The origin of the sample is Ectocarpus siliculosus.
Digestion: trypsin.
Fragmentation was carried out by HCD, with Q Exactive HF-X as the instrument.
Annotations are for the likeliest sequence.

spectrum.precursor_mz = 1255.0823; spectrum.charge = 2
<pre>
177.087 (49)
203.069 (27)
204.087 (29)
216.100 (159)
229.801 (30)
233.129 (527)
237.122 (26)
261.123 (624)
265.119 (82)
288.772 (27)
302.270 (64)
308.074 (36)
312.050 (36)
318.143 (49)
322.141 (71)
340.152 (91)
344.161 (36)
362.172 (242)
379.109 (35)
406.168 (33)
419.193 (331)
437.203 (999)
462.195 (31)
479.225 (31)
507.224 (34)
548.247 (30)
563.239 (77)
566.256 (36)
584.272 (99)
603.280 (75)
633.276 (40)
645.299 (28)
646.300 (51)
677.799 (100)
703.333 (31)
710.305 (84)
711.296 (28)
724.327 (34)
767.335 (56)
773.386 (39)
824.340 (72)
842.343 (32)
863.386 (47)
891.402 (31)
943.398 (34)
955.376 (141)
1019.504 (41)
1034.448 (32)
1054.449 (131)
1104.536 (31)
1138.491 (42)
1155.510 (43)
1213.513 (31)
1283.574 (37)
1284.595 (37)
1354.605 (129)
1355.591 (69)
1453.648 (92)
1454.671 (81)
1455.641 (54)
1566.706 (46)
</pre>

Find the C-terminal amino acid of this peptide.
It is glycine (G).

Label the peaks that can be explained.
y2 177.087, y3 340.152, y4 437.203, y5 584.272, y9 943.398, b5 563.239, b6 710.305, b7 767.335, b8 824.340, b9 955.376, b10 1054.449, b11 1155.510, b12 1283.574, b13 1354.605, b14 1453.648, y3-H2O 322.141, y4-H2O 419.193, y5-H2O 566.256, b6-CH4SO 646.300, TN internal 216.100, PY-CO internal 233.129, YT-CO internal 237.122, PY internal 261.123, YT internal 265.119, M[+15.9949]C[+57.0215] internal 308.074, PYT-H2O internal 344.161, PYT internal 362.172, AM[+15.9949]C[+57.0215] internal 379.109

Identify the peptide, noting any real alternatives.
LAM[+15.9949]C[+57.0215]AFGGMVTQAVLTNSGFPYTG [confident]

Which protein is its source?
Light harvesting complex protein (LHCP34, D7FWB9), residues 188 to 211.

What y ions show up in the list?
y2, y3, y4, y5 and y9.

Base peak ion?
The ion observed at m/z 437.203 is y4. It represents the last 4 residues (PYTG), charge 1+.

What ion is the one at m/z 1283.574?
m/z 1283.574: b12, the first 12 residues (LAMCAFGGMVTQ), charge 1+.